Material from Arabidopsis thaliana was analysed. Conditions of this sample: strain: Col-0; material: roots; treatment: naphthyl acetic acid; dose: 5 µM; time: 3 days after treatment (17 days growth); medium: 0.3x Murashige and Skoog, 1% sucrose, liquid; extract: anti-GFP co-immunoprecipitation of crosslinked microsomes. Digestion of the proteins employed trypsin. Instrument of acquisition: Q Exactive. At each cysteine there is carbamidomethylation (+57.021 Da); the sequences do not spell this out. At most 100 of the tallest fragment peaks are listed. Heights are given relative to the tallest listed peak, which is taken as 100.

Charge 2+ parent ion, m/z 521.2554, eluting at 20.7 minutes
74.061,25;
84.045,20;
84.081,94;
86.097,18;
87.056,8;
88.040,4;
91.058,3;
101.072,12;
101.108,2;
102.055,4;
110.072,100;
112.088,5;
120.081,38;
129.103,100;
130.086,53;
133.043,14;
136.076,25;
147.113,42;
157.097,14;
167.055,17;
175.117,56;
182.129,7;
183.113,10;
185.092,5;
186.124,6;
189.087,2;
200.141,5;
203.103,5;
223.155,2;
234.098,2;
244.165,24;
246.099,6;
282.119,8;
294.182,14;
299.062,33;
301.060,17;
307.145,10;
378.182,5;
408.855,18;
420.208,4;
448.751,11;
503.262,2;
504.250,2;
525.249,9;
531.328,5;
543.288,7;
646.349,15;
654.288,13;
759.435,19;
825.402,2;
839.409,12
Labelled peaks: 147.11 is y1; 307.15 is y2; 378.18 is y3; 525.25 is y4; 654.29 is y5; 839.41 is y7; 420.21 is y7++; 203.10 is b2; 129.10 is y1-H2O; 130.09 is y1-NH3; 185.09 is b2-H2O; 74.06 is a1; 84.05 is Imm-E-H2O; 84.08 is Imm-K-NH3; 101.11 is Imm-K; 102.06 is Imm-E; 120.08 is Imm-F; 133.04 is Imm-C(cam)
Suggested sequence: TTGKEFACK
Estimated probability: 99%
Alternatives: none close
Mass error: +0.2 ppm
Explained intensity: 49%